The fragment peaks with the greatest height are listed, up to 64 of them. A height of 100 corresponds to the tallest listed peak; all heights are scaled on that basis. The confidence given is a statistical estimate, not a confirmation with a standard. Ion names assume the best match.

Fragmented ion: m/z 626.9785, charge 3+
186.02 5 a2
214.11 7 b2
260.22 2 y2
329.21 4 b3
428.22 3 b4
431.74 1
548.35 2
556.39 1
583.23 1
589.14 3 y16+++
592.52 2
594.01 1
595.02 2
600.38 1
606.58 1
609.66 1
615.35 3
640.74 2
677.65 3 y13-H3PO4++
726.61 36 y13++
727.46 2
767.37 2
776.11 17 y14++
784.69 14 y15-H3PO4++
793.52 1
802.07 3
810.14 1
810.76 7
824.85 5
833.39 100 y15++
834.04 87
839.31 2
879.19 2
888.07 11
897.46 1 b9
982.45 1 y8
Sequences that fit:
1) NVDVGDALISQS(+79.97)PKDLK [0.80]
2) NVDVGDALIS(+79.97)QSPKDLK [0.15]
Observed mass: 1877.914 Da

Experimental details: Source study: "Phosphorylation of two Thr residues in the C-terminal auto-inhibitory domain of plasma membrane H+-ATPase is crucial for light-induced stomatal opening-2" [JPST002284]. In terms of species, the sample is from Arabidopsis thaliana. Sample conditions: material: guard cell protoplasts; extract: phosphopeptide enrichment (HAMMOC titania). Digested with trypsin. Acquisition instrument: LTQ Orbitrap. MS2 resolution: low (0.5 m/z tolerance).